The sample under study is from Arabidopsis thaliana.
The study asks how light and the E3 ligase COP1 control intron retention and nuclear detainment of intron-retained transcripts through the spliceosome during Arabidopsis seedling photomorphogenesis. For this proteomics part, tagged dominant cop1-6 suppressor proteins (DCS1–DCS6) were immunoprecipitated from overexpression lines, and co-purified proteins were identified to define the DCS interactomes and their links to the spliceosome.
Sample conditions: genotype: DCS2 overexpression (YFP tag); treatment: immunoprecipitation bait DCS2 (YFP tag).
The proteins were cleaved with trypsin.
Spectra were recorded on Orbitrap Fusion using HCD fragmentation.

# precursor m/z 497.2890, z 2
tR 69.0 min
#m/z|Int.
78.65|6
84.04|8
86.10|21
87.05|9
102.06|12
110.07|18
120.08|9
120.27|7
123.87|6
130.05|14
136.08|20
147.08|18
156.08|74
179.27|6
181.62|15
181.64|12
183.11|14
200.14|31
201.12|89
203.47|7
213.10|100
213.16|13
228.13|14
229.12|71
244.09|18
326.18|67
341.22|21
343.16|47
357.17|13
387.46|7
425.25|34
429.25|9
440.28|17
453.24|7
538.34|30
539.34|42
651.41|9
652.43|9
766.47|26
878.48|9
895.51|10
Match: VENILVIGH (prob. 0.99)
Modifications: none; Formula: C45H76N12O13; Calculated mass: 992.5655 Da; Explained intensity: 71%; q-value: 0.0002; Peptide ends: one end was not made by the enzyme
Annotation: {"y2": 213.10, "a2": 201.12, "y1": 156.08, "b2": 229.12, "y3": 326.18, "b3": 343.16, "y4": 425.25, "internal NI-CO": 200.14, "y5": 538.34, "internal NIL": 341.22, "immonium L/I": 86.10, "immonium H": 110.07, "internal EN": 244.09, "internal NI": 228.13, "internal ENI": 357.17, "internal LV": 213.16, "immonium E": 102.06, "immonium N": 87.05, "immonium E-H2O": 84.04}